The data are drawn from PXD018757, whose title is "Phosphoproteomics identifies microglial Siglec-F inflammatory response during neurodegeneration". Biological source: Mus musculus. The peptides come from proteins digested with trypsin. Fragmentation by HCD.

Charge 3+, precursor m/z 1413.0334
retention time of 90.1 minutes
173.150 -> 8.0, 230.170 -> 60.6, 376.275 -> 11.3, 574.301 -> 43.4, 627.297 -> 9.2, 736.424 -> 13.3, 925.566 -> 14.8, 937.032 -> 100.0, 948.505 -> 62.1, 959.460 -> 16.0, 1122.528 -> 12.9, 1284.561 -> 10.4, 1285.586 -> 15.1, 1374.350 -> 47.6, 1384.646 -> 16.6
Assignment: [TMT6plex]-TQDQQEYYVTT[Phospho]PGAEVEDPQK[TMT6plex]ATAVPDSLC[Carbamidomethyl]K[TMT6plex] at M+1 - likely; or [TMT6plex]-TQDQQEYYVT[Phospho]TPGAEVEDPQK[TMT6plex]ATAVPDSLC[Carbamidomethyl]K[TMT6plex] at M+1 - unlikely
Positional isomers that this scan does not fully resolve.
Protein: Ankyrin-2 (Ank2, Q8C8R3) | Observed mass: 4236.078 Da (M+1 peak)
Fragment ions for the first candidate:
173.150 -> 8.0 (?), 230.170 -> 60.6 (tag ion), 376.275 -> 11.3 (y1), 574.301 -> 43.4 (b3), 627.297 -> 9.2 (?), 736.424 -> 13.3 (y4), 925.566 -> 14.8 (?), 937.032 -> 100.0 (y13 2+), 948.505 -> 62.1 (y6), 959.460 -> 16.0 (b6), 1122.528 -> 12.9 (b7), 1284.561 -> 10.4 (?), 1285.586 -> 15.1 (b8), 1374.350 -> 47.6 (?), 1384.646 -> 16.6 (b9)